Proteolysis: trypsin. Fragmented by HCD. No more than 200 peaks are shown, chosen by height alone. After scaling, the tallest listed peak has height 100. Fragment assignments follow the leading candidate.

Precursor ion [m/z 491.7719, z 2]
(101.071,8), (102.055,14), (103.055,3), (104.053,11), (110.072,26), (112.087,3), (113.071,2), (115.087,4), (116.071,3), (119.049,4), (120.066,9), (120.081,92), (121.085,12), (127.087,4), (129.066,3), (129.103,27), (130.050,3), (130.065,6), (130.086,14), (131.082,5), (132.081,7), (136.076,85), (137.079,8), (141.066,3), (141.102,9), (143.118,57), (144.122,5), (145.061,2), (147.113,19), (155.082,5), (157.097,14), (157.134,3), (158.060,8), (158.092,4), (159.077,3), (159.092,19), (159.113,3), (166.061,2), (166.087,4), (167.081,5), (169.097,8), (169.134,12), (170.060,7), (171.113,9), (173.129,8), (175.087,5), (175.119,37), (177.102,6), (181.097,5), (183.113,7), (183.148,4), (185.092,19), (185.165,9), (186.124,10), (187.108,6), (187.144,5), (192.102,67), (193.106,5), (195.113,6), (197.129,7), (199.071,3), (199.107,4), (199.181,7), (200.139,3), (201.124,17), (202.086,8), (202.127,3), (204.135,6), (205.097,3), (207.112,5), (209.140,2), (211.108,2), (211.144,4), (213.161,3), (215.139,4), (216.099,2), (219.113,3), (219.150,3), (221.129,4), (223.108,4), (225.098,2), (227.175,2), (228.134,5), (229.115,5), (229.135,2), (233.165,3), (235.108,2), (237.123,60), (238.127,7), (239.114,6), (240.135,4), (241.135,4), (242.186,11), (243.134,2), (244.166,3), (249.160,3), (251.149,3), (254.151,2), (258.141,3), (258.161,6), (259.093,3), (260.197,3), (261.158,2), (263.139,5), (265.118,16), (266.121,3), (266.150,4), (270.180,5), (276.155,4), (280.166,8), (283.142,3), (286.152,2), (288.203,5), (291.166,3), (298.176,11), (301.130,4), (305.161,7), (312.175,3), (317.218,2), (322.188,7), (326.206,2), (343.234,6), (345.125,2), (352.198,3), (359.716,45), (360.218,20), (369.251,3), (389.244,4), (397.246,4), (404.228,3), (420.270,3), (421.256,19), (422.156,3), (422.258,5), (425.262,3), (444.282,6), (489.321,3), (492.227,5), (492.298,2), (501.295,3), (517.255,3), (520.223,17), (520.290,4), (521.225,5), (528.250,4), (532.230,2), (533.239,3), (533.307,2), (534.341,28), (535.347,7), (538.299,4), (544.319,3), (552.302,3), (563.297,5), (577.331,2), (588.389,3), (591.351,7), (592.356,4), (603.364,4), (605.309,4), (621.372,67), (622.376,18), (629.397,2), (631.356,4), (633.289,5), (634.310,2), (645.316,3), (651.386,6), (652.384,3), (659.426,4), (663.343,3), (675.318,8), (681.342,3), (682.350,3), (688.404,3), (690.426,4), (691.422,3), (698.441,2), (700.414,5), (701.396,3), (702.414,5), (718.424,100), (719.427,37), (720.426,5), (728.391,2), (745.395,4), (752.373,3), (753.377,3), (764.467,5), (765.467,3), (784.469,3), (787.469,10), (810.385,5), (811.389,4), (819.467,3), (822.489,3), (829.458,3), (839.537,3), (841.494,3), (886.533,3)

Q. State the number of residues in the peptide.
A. Residues: 8.

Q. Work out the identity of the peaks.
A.
718.424 y6
120.081 imm(F)
136.076 imm(Y)
621.372 y5
237.123 a2
359.716 y6++
719.427 y6 M+1
175.119 y1
534.341 y4
360.218 y6++ M+1
185.092 internal-PS
421.256 y3
622.376 y5 M+1
201.124 internal-SI
265.118 b2
157.097 internal-PS-CO
121.085 imm(F) M+1
298.176 internal-PSI
185.165 internal-IV-CO
171.113 internal-TP-CO
173.129 internal-SI-CO
137.079 imm(Y) M+1
280.166 internal-PSI-H2O
183.113 internal-SI-H2O
238.127 a2 M+1
322.188 y2
535.347 y4 M+1
305.161 y2-NH3
167.081 internal-PS-H2O
181.097 internal-TP-H2O
700.414 y6-H2O
422.258 y3 M+1
720.426 y6 M+2
158.092 y1-NH3
603.364 y5-H2O
199.107 internal-TP
397.246 internal-PSIV
701.396 y6-NH3
112.087 imm(R-NH3)
819.467 y7
213.161 internal-IV
404.228 y3-NH3
202.127 internal-SI M+1
266.121 b2 M+1

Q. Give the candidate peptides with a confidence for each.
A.
* YTPSIVFR (prob. 0.99)

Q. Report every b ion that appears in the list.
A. b2.

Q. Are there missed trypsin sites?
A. None.